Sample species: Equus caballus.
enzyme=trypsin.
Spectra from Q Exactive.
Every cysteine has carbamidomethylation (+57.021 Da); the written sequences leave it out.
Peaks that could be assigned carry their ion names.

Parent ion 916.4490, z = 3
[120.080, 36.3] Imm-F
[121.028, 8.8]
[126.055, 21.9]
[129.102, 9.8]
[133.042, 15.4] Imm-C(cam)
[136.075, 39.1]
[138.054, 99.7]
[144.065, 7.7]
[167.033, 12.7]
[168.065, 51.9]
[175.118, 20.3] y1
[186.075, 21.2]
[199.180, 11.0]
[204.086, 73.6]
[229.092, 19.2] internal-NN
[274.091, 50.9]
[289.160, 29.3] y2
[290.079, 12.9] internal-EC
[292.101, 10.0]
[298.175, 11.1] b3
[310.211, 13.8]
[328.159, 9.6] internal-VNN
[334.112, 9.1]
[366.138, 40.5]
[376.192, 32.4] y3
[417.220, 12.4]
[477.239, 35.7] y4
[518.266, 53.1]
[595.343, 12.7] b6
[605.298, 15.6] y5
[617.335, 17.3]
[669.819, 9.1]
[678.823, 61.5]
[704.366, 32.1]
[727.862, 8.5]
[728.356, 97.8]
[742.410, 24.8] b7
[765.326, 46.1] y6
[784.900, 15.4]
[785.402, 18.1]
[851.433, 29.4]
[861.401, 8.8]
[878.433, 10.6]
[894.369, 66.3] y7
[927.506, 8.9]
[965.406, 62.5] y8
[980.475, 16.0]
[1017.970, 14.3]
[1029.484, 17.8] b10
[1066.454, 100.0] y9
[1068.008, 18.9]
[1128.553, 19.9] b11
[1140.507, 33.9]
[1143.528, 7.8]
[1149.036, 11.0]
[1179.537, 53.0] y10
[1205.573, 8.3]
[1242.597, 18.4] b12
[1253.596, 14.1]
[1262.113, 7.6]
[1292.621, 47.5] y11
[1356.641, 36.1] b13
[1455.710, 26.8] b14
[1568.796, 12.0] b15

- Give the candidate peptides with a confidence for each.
  LPSPSLFGN[+0.9840]DVNNVLLTAECQTSNR
Conf.: 95%

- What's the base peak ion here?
  The peak at m/z 1066.454 is the ion y9, which here means the last 9 residues (TAECQTSNR), charge 1+.

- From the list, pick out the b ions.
  b3, b6, b7, b10, b11, b12, b13, b14 and b15.

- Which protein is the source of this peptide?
  Maltase-glucoamylase (MGAM, A0A3Q2LDB5), residues 186 to 210.